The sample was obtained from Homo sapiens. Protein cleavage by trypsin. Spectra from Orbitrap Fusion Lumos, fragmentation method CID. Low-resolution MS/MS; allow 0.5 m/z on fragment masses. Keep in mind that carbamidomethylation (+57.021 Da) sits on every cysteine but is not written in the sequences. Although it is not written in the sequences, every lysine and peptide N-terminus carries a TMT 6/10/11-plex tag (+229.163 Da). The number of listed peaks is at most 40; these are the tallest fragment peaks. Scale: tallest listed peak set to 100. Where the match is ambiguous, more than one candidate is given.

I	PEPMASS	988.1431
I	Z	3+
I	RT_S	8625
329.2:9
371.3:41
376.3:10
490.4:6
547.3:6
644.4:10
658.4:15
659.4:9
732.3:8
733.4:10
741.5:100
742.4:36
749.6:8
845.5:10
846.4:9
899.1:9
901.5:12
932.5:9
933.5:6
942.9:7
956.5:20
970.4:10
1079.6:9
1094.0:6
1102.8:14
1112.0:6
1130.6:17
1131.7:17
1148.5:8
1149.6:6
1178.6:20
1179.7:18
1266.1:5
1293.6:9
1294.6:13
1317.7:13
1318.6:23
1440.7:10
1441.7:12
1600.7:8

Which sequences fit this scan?
VPAGQSYFVDFGSTECSCPPGGGK (99%)

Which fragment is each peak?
[(329.2, "b1"), (371.3, "y6++"), (376.3, "y1"), (490.4, "y3"), (547.3, "y4"), (644.4, "y5"), (733.4, "y12++"), (741.5, "y6"), (742.4, "y6 isotope"), (749.6, "b12++"), (899.1, "b15-H2O++"), (901.5, "y7"), (932.5, "b7"), (942.9, "y16++"), (970.4, "y8-H2O"), (1079.6, "b8"), (1112.0, "b18++"), (1148.5, "y9"), (1149.6, "y9 isotope"), (1178.6, "b9"), (1179.7, "b9 isotope"), (1293.6, "b10"), (1317.7, "y23++"), (1440.7, "b11")]

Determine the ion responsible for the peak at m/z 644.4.
Ion: y5. m/z: 644.4. Corresponds to the last 5 residues (PGGGK), charge 1+.

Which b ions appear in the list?
b1, b7, b8, b9, b10, b11, b12 and b18.

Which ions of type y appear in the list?
y1, y3, y4, y5, y6, y7, y9, y12, y16 and y23.